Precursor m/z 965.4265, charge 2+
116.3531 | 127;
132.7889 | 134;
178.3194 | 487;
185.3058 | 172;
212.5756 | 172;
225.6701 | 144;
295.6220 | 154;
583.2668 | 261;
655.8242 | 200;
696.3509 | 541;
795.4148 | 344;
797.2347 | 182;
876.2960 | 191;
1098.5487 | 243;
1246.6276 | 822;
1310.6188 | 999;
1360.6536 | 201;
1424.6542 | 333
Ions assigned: 583.2668 [y4]; 696.3509 [y5 +L]; 795.4148 [y6 +V]; 1098.5487 [y9 +GM[Oxidation]V]; 1310.6188 [y11 +PD]; 655.8242 [y11++]; 1424.6542 [y12 +N]; 1246.6276 [y11-CH4SO]
Best hit: TGESMNPDGM[Oxidation]VVLMNYR 90%
Elemental formula: C79H128N22O28S3
Monoisotopic mass: 1928.8431 Da
Precursor error: -2.4 ppm
Bonds covered: 6 of 16
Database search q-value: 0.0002
Neutral mass: 1928.838 Da
Stretches of unproven order: T1-M5, P7-D8, G9-V11, M14-R17

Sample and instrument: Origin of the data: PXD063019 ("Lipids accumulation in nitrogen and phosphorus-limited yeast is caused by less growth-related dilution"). Species in the dataset: Yarrowia lipolytica and Rhodotorula toruloides. Sample details: strain: IFO0880; material: cells; method: label-free data-dependent acquisition, Orbitrap Fusion Lumos. Digestion of the proteins employed trypsin. These are HCD spectra.